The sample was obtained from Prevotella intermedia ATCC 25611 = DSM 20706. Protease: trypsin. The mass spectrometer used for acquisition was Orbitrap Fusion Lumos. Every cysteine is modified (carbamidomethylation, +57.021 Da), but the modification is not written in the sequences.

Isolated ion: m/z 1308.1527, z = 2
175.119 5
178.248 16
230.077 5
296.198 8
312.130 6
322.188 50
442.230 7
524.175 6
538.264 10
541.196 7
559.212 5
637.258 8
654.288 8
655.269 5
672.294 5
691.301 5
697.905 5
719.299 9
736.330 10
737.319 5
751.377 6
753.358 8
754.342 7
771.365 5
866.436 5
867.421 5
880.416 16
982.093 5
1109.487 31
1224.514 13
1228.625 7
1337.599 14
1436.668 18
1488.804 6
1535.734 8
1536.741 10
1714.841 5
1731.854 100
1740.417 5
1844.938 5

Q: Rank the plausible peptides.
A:
  VLNDNNTIPVVVLDNDENVTDFR (prob. 0.99)

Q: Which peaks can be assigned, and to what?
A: 175.119 -> y1 | 230.077 -> internal ND | 296.198 -> internal PVV | 322.188 -> y2 | 442.230 -> b4 | 538.264 -> y4 | 751.377 -> y6 | 753.358 -> b7-H2O | 754.342 -> b7-NH3 | 771.365 -> b7 | 866.436 -> y15++ | 867.421 -> b8-NH3 | 880.416 -> y7 | 1109.487 -> y9 | 1224.514 -> y10 | 1337.599 -> y11 | 1436.668 -> y12 | 1488.804 -> b14-H2O | 1535.734 -> y13 | 1536.741 -> y13 13C | 1714.841 -> y15-NH3 | 1731.854 -> y15 | 1844.938 -> y16

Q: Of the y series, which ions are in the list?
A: y1, y2, y4, y6, y7, y9, y10, y11, y12, y13, y15 and y16.

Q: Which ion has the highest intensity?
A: The m/z 1731.854 peak is y15, meaning the last 15 residues (PVVVLDNDENVTDFR), charge 1+.

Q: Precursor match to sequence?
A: Calculation gives m/z 1308.1510, hence an error of +1.3 ppm.

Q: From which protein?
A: histidine kinase (CTM58_00330, A0A2D3L7Q2), residues 69 to 91 (not unique: other genes encoding it, 9).